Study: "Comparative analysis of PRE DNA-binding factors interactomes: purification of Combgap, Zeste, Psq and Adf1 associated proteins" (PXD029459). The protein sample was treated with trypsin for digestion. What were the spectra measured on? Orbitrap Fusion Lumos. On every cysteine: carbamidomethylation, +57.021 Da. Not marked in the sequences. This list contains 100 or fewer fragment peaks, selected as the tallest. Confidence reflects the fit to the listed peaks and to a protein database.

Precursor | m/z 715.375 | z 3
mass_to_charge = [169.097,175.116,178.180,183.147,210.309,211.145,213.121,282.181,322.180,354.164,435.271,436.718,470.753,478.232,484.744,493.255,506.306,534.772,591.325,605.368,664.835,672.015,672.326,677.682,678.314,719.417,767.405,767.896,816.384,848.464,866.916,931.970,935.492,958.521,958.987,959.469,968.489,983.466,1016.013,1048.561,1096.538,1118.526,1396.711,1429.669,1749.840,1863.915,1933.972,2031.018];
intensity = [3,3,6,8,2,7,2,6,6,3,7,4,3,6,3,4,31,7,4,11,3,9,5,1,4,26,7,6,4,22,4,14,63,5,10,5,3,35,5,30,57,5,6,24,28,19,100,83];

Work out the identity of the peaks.
- 175.116: y1
- 435.271: y3
- 506.306: y4
- 605.368: y5
- 719.417: y6
- 848.464: y7
- 935.492: y8
- 1048.561: y9
- 1396.711: y12
- 1749.840: y15
- 931.970: y16^2
- 1933.972: y17
- 2031.018: y18
- 1016.013: y18^2
- 677.682: y18^3
- 211.145: b2
- 282.181: b3
- 968.489: b9
- 484.744: b9^2
- 1096.538: b10
- 816.384: y14-NH3^2
- 866.916: y15-NH3^2
- 958.987: y17-NH3^2
- 183.147: a2
- 169.097: internal PA

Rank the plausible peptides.
LPAITDHGYQLSENVAIFR, probability 0.99